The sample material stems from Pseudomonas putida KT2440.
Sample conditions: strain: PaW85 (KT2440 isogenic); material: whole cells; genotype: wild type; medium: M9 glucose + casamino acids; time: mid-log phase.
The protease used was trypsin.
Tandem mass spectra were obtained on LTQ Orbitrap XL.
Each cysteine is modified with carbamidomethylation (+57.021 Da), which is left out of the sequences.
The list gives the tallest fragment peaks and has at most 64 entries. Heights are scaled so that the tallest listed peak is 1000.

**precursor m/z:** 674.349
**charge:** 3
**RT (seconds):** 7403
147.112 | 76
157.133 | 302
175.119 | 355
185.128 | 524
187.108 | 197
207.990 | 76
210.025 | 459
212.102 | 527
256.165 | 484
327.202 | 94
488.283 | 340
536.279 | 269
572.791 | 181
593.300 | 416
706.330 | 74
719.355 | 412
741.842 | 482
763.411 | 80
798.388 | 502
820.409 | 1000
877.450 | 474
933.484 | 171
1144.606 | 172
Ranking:
#1 HVEAVGLGNPNITATVEGDK (prob. 90%)
Modifications: none
Formula: C86H141N25O31
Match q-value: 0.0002
Source protein: Potassium binding protein Kbp (ygaU, Q88R76)
Organism: Pseudomonas putida
Measured neutral mass: 2020.025 Da
Annotation: 147.112 (y1); 212.102 (NP internal); 327.202 (VGLG internal); 536.279 (b5); 572.791 (y11(2+)); 593.300 (b6); 719.355 (y7); 763.411 (b8); 820.409 (y8); 877.450 (b9); 933.484 (y9); 1144.606 (y11)